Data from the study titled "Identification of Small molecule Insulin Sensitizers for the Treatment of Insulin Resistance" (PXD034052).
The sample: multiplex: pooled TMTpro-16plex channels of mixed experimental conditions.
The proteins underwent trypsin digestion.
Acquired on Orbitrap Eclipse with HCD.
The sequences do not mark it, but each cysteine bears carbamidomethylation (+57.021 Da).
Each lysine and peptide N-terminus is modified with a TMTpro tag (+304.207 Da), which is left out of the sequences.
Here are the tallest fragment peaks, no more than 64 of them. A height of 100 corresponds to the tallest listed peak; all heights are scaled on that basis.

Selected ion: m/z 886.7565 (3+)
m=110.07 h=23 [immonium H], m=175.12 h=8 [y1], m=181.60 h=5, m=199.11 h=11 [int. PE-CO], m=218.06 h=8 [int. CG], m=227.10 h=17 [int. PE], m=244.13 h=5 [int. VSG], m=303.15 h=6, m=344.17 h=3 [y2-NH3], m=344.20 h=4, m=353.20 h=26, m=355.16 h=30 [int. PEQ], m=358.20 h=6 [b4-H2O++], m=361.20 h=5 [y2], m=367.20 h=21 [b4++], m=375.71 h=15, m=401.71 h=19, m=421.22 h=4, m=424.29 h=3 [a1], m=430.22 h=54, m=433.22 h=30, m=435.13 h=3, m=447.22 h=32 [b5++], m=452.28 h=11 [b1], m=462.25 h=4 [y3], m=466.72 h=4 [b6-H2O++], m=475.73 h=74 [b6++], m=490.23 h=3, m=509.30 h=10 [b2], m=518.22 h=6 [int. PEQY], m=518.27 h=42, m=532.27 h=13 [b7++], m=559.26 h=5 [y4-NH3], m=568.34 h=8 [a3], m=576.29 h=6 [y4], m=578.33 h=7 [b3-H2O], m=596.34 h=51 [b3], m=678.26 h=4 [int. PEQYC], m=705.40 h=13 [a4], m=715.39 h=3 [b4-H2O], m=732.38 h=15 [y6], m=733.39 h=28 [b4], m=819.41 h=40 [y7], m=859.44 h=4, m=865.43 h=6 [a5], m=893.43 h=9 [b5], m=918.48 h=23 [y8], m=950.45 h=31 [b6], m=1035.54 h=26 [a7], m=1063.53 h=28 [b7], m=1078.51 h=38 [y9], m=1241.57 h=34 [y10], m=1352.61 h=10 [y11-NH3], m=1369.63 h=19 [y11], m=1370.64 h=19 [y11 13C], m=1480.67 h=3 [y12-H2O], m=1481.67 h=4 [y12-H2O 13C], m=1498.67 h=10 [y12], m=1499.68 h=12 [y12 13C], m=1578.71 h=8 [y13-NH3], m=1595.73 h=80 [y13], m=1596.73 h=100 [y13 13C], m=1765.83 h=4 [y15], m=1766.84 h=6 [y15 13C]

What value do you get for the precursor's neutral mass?
2657.248 Da, i.e. (m/z − 1.00728) × 3.

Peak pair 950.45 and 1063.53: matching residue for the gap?
The spacing comes out at 113.08. That corresponds to leucine or isoleucine (L/I), residue mass 113.08.

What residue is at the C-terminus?
R (arginine).

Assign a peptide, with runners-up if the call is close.
FGSHCGIPEQYCVSGVNTWR
Match confidence: 0.99
Other candidates: -

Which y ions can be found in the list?
y1, y2, y3, y4, y6, y7, y8, y9, y10, y11, y12, y13 and y15.

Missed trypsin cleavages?
None were missed.

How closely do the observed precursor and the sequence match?
That is an error of +1.4 ppm, since the calculated m/z is 886.7553.

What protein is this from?
Myoferlin (Myof, Q69ZN7), residues 1636 to 1655.